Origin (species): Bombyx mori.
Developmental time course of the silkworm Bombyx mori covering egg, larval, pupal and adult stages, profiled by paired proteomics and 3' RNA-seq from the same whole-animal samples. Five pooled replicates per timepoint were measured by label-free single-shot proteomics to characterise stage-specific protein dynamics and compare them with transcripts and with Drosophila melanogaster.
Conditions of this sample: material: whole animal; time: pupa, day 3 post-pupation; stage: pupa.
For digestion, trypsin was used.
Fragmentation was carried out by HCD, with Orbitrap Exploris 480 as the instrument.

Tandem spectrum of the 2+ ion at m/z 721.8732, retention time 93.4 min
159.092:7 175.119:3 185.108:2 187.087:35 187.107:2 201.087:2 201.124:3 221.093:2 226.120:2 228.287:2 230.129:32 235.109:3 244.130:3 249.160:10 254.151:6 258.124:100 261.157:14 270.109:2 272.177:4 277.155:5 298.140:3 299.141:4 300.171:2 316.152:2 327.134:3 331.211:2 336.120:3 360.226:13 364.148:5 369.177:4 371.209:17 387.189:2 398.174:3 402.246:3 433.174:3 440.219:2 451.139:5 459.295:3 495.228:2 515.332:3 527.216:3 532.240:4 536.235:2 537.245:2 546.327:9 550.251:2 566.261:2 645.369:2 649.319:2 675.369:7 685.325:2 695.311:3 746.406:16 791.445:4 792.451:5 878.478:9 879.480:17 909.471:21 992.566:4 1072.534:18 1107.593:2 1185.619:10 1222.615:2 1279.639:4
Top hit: AWLYYAESVVNK
How sure: 99%
Modifications: none
Calculated mass: 1441.7242 Da
Precursor error: +5.3 ppm
Intensity explained: 68%
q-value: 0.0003
Assignments: 159.092 (immonium W); 187.107 (int. SV); 201.087 (int. AE); 230.129 (a2); 235.109 (int. YA); 244.130 (y2-NH3); 249.160 (int. LY-CO); 258.124 (b2); 261.157 (y2); 272.177 (int. WL-CO); 277.155 (int. LY); 298.140 (int. ESV-H2O); 299.141 (int. YY-CO); 300.171 (int. WL); 316.152 (int. ESV); 327.134 (int. YY); 360.226 (y3); 364.148 (int. YAE); 371.209 (b3); 387.189 (int. AESV); 398.174 (int. YYA); 440.219 (int. LYY); 459.295 (y4); 527.216 (int. YYAE); 546.327 (y5); 675.369 (y6); 746.406 (y7); 909.471 (y8); 1072.534 (y9); 1185.619 (y10)